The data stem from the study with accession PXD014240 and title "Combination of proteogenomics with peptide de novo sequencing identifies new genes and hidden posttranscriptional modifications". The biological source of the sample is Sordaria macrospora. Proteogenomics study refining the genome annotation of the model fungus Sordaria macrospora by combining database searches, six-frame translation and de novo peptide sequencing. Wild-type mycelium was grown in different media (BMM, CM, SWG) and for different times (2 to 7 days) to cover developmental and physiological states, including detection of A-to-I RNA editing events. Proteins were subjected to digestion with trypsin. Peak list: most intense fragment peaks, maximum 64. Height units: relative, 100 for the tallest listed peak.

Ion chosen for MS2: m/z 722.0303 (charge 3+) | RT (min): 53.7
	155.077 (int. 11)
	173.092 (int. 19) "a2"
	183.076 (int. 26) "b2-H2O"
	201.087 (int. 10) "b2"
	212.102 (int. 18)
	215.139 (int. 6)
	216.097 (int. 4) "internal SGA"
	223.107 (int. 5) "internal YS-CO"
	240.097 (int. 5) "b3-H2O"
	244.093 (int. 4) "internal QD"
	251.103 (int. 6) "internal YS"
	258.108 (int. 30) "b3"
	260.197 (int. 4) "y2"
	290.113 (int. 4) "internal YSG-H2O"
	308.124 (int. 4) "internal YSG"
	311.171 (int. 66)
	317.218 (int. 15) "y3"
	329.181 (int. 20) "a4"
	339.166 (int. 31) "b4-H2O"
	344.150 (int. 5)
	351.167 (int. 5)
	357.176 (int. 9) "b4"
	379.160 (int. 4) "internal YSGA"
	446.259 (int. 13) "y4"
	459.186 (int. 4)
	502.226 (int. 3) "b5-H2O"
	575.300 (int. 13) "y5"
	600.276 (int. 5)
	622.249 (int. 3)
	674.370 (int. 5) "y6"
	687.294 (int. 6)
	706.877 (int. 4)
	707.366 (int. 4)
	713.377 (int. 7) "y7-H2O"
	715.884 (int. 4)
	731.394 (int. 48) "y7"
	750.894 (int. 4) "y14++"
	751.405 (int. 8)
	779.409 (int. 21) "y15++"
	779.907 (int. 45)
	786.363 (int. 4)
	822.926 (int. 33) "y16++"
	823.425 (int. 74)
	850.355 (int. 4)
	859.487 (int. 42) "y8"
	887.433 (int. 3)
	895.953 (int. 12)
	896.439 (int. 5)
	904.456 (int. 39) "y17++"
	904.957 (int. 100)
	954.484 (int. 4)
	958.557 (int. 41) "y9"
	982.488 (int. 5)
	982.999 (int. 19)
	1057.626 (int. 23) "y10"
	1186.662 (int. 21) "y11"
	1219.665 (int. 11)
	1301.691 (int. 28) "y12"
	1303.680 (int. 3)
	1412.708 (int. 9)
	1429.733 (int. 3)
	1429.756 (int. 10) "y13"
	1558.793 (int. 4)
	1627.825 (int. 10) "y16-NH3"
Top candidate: EAGVYSGAQDEVVKGVEEGLK
Match confidence: 99%
Modifications: none
Chemical formula: C93H150N24O35
Theoretical neutral mass: 2163.0695 Da
Matched intensity: 55%
Backbone bonds with an ion: 18 of 20
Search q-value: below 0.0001
Species: Sordaria macrospora
Observed mass: 2163.069 Da
Order not fixed by the main ion series: E1-A2, L20-K21